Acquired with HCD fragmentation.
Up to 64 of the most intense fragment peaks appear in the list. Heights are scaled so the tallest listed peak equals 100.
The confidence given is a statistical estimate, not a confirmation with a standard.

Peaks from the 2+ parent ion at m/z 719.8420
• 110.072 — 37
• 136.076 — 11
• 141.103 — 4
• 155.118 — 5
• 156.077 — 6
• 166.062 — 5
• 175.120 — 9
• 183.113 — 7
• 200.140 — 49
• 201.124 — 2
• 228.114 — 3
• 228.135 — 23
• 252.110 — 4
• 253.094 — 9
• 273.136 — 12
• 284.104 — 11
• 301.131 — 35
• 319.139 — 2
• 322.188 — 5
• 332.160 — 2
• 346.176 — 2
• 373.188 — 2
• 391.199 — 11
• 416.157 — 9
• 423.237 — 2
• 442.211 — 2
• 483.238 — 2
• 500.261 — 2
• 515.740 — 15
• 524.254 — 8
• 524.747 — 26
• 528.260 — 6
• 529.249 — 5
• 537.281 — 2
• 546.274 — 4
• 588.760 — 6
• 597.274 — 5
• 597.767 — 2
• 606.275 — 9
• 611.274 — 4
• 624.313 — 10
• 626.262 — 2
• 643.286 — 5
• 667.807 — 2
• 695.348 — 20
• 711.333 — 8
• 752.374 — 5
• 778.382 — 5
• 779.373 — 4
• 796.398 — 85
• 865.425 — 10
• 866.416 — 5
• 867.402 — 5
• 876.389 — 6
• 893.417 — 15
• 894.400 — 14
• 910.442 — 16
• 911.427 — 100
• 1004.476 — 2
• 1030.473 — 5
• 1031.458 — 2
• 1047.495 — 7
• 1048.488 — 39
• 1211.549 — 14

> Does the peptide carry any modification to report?
Yes. What should be reported: deamidation on N5.

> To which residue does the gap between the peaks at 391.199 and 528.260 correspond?
Subtraction gives 137.061, which matches the residue mass of histidine (H) (137.059).

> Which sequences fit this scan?
NIYHN(deam)TASNTFR
Conf.: very high
Next best: none found

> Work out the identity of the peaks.
imm H (110.072), imm Y (136.076), y(1) (175.120), a(2) (200.140), b(2) (228.135), int HN(deam) (253.094), int YH-CO (273.136), int YH (301.131), y(2) (322.188), b(3)-H2O (373.188), b(3) (391.199), int YHN(deam) (416.157), y(3) (423.237), a(4) (500.261), y(9)-H2O++ (515.740), y(9)++ (524.747), b(4) (528.260), y(4) (537.281), y(10)-H2O++ (597.274), y(10)-NH3++ (597.767), y(10)++ (606.275), y(5) (624.313), b(5)-NH3 (626.262), b(5) (643.286), y(6) (695.348), precursor-NH3++ (711.333), y(7)-H2O (778.382), y(7)-NH3 (779.373), y(7) (796.398), y(8)-H2O (893.417), y(8)-NH3 (894.400), y(8) (911.427), y(9)-H2O (1030.473), y(9)-NH3 (1031.458), y(9) (1048.488), y(10) (1211.549)

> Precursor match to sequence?
m/z (calc) = 719.8391; error = +4.0 ppm.